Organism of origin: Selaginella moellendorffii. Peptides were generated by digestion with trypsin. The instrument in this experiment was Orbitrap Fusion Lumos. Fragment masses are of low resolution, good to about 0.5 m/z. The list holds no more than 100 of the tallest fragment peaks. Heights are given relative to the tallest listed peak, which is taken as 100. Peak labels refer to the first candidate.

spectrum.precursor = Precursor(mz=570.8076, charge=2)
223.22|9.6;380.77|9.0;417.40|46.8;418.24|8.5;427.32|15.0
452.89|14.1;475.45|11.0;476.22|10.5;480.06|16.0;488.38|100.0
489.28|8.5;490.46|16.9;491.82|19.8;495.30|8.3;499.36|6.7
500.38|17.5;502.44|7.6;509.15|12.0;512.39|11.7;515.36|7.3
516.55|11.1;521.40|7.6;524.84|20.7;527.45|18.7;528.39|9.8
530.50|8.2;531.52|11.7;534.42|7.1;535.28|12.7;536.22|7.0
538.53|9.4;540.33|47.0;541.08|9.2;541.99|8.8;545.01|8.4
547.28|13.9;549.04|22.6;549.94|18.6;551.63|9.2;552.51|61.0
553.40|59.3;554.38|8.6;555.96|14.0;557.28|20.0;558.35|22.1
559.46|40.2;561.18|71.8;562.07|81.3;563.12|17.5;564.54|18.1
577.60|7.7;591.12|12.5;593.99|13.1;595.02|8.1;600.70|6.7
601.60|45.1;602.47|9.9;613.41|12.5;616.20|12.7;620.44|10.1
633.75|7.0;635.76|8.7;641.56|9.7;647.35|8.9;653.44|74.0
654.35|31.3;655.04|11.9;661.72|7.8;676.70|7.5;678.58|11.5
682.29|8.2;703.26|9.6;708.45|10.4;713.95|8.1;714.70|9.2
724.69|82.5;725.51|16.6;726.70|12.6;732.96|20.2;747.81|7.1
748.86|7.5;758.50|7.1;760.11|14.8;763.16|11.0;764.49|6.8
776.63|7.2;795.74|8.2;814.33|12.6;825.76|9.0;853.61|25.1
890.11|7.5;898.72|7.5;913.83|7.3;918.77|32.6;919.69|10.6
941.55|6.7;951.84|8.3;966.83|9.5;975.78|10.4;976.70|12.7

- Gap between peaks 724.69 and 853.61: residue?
  The gap equals 128.92 and corresponds to glutamate (E), which has a residue mass of 129.04.

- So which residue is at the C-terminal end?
  Arginine (R).

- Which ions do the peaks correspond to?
  488.38 (y4); 724.69 (b6); 562.07 (prec-18(2+)); 653.44 (b5); 540.33 (b4); 417.40 (y3); 601.60 (y5); 654.35 (b5 13C); 853.61 (b7); 725.51 (b6 13C); 427.32 (b3); 602.47 (y5 13C); 223.22 (b2-18); 714.70 (y6); 418.24 (y3 13C); 489.28 (y4 13C); 515.36 (y8(2+))

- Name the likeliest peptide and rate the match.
  [Gln->pyro-Glu]-QEWLLAELR
Certainty: 95%
Lower-ranked matches: none in contention

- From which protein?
  phosphoenolpyruvate carboxylase (SELMODRAFT_447920, D8T3J3), residues 486 to 494; it is shared, with other genes numbering 1.

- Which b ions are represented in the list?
  b3, b4, b5, b6 and b7.